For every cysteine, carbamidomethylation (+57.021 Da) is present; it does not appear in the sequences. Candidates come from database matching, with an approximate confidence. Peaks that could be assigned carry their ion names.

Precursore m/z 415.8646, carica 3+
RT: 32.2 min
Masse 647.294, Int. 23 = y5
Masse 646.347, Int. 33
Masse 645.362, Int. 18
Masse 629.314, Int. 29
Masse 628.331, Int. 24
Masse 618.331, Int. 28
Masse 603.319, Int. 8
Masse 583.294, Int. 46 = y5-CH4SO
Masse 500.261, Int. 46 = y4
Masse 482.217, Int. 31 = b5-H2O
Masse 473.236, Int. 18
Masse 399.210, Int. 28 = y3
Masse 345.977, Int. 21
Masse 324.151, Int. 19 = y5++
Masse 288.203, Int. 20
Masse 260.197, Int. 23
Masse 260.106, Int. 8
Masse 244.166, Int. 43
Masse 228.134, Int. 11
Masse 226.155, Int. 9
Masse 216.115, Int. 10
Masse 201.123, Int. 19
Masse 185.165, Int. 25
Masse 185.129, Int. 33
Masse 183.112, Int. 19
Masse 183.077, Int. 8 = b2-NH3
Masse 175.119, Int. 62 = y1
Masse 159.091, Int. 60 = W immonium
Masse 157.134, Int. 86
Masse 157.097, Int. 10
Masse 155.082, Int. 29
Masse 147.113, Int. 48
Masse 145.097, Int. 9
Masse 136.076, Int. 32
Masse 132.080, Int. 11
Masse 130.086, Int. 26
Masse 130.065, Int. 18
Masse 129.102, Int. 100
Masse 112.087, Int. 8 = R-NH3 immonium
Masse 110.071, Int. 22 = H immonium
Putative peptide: QAGWGVM[+15.9949]TSHR
How sure: 0.90
PTMs: oxidation on M7
Formula: C52H80N18O16S
Share of listed intensity explained: 32%
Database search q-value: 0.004
Measured neutral mass: 1244.572 Da
Order not fixed by the main ion series: Q1-V6, S9-H10

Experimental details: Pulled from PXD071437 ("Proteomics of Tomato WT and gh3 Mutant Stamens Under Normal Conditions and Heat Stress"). Source organism: Solanum lycopersicum. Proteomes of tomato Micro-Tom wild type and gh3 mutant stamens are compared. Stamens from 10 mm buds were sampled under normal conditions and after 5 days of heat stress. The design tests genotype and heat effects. The sample: strain: Micro-Tom; material: stamens from 10 mm floral buds. Enzymatic digestion was performed using trypsin. Acquisition instrument: Q Exactive.